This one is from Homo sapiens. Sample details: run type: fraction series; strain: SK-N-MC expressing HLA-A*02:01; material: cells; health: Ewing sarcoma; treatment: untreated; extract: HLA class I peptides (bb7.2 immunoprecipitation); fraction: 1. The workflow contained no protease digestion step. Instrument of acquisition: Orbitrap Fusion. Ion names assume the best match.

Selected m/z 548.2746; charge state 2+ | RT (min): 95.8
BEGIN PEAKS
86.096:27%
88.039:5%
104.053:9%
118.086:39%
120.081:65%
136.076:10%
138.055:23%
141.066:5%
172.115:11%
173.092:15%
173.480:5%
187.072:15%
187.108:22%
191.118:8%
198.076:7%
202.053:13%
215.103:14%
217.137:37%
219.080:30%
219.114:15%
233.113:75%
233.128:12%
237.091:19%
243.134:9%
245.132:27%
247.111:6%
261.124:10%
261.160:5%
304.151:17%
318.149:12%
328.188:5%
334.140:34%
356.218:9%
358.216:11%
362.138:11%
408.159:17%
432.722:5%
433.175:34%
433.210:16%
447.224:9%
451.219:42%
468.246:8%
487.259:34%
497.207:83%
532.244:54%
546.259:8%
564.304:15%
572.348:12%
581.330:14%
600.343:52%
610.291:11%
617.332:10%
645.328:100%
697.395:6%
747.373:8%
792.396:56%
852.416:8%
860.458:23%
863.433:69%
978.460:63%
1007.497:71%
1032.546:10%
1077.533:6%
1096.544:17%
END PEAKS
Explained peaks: {"118.09": "y1 +V", "233.11": "y2 +D", "304.15": "y3 +A", "451.22": "y4 +F", "564.30": "y5 +I", "219.08": "b2 +AM[+15.9949]", "318.15": "b3 +V", "433.18": "b4 +D", "532.24": "b5 +V", "645.33": "b6 +I", "792.40": "b7 +F", "863.43": "b8 +A", "978.46": "b9 +D", "215.10": "y2-18", "433.21": "y4-18", "468.25": "b5-64", "581.33": "b6-64", "617.33": "a6", "187.07": "int AD", "191.12": "int FA-28", "219.11": "int FA", "247.11": "int M[+15.9949]V", "261.16": "int IF", "328.19": "int DVI", "334.14": "int FAD", "362.14": "int M[+15.9949]VD", "447.22": "int IFAD", "86.10": "immonium L/I", "88.04": "immonium D", "104.05": "immonium M", "120.08": "immonium F"}
Sequence: AM[+15.9949]VDVIFADV
ID confidence: 99%
Modifications: oxidation on M2
Elemental formula: C49H78N10O16S
Calculated mass: 1094.5318 Da
Precursor mass error: +2.6 ppm
Explained intensity: 59%
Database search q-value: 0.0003
Source protein: rRNA 2'-O-methyltransferase fibrillarin (FBL, P22087)
Position in protein: 228-237
Precursor neutral mass: 1094.535 Da